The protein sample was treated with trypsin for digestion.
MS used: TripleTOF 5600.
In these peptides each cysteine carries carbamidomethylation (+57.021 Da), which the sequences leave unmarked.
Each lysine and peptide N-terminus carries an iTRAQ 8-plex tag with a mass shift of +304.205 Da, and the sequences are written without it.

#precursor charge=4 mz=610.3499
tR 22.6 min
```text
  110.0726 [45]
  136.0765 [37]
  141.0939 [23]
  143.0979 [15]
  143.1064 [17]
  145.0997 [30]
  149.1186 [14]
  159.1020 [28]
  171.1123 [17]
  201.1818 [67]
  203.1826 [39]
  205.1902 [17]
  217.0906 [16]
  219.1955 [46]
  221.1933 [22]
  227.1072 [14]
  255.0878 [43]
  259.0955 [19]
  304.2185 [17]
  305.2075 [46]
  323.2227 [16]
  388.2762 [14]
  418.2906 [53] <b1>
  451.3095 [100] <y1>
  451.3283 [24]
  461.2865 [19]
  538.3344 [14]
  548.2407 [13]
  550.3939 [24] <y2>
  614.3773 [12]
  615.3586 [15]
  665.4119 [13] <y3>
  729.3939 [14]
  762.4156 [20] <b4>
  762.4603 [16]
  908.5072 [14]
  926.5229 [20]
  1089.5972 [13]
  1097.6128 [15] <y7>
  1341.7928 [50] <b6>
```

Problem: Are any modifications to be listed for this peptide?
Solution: No, none to report.

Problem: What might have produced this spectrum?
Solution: {"IQSEFKPTSFDVK": "99%"}

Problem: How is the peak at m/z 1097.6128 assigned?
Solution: Ion: y7. m/z: 1097.6128. Corresponds to the last 7 residues (PTSFDVK), charge 1+.

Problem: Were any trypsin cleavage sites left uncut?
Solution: Zero missed sites.

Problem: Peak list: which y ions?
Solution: y1, y2, y3 and y7.